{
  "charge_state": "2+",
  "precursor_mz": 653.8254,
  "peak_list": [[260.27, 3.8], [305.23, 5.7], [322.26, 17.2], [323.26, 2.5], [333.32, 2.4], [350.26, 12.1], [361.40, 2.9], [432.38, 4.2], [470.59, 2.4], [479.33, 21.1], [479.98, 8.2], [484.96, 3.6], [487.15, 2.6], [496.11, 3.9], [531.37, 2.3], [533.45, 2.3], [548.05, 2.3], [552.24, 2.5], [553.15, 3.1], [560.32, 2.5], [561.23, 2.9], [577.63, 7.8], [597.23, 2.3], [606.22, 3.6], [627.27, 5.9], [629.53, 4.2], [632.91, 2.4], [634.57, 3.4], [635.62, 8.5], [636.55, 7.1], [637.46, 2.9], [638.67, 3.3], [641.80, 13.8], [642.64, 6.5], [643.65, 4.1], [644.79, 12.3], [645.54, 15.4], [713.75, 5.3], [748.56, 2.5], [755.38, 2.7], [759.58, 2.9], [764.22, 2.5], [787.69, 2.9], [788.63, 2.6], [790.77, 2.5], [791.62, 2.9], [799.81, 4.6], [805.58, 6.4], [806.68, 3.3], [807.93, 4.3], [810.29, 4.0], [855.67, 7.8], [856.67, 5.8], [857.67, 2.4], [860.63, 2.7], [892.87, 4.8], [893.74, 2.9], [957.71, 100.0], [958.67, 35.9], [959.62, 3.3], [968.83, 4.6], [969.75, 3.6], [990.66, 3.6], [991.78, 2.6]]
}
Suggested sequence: WYPTVEVGNNK [very high, 98%]
Formula: C60H87N15O18
Theoretical neutral mass: 1305.6354 Da
Mass error: +0.7 ppm
Explained intensity: 47%
Backbone bonds with an ion: 4 of 10
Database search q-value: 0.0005
Precursor neutral mass: 1305.636 Da
Peak assignments: 432.38: y4; 759.58: y7; 860.63: y8; 957.71: y9; 479.33: y9^2+; 350.26: b2; 322.26: a2; 644.79: p-H2O^2+; 958.67: y9 13C

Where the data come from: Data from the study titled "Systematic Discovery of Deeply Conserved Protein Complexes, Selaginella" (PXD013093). Organism(s): Selaginella moellendorffii. Experimental condition: run type: fraction series; material: green tissue; extract: native protein extract, size exclusion chromatography; fraction: SEC fraction 20. The protein sample was treated with trypsin for digestion. These spectra were measured on Orbitrap Fusion Lumos. Fragment masses are of low resolution, good to about 0.5 m/z.